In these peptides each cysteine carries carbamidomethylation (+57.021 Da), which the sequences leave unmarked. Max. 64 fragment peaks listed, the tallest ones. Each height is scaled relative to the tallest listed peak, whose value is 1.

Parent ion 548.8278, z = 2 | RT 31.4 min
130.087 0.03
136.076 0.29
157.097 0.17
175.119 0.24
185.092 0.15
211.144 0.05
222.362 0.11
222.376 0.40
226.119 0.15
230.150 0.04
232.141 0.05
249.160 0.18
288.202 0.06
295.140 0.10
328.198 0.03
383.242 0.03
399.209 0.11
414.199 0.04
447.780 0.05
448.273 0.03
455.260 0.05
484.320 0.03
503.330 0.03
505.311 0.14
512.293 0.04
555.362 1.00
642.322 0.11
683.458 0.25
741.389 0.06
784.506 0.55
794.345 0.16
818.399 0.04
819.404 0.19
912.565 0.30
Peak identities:
157.10: a2
175.12: y1
185.09: b2
211.14: int. PI
226.12: int. PQ
230.15: int. TK
232.14: y2
295.14: b3-H2O
328.20: y3-NH3
414.20: b4
447.78: y8-H2O²⁺
448.27: y8-NH3²⁺
455.26: int. PQTK
505.31: y9²⁺
555.36: y5
683.46: y6
784.51: y7
912.57: y8
Peptide: SPQTKPIIGR, confident, 99%
Mods: none
Formula: C48H85N15O14
Calculated mass: 1095.6400 Da
Matched intensity: 64%
Backbone bonds with an ion: 7 of 9
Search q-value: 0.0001
Measured neutral mass: 1095.641 Da

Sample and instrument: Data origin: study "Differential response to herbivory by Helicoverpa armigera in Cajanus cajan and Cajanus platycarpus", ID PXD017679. The sample comes from Cajanus cajan. The sample: material: leaf. The peptides come from proteins digested with trypsin. Acquired on Q Exactive HF.